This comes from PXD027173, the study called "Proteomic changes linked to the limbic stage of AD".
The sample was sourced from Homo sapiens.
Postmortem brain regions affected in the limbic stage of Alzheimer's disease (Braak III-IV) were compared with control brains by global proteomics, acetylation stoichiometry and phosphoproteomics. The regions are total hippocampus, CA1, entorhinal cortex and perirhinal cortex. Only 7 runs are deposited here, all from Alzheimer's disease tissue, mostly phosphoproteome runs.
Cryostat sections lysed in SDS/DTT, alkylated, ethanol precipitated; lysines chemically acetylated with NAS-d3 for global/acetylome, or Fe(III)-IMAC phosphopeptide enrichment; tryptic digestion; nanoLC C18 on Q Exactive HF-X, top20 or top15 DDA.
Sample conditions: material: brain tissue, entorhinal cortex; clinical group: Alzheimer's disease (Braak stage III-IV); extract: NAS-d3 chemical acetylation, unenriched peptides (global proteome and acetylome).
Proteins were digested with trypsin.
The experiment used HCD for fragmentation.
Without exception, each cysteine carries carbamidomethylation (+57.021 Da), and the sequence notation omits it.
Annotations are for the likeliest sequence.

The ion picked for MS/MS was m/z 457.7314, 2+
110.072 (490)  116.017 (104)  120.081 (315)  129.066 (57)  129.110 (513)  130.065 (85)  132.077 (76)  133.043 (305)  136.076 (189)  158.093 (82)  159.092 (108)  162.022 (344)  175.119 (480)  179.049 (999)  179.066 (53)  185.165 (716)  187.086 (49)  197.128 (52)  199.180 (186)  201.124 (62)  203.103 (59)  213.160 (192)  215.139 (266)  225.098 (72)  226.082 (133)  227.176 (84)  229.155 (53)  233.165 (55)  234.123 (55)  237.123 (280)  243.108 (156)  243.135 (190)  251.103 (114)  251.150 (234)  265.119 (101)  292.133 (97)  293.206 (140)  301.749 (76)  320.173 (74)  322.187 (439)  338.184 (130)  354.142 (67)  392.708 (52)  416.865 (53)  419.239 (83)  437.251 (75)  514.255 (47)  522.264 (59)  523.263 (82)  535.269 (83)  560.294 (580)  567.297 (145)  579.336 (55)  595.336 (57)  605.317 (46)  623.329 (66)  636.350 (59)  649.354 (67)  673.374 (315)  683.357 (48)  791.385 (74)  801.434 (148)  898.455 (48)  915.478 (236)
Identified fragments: {"179.049": "y1", "110.072": "imm(H)", "133.043": "imm(C(cam))", "251.150": "b2", "338.184": "b3", "159.092": "imm(W)", "292.133": "y2", "419.239": "b4-H2O", "437.251": "b4", "320.173": "b3-H2O", "623.329": "b5", "595.336": "a5", "605.317": "b5-H2O"}
Putative peptide: LHSVWLC (firm)
PTMs: only the fixed ones
Precursor error: +0.3 ppm
Share of listed intensity explained: 26%
Source protein: Rabphilin-3A (RPH3A, Q9Y2J0)
Residues: 134-140
Species: Homo sapiens
Precursor neutral mass: 913.448 Da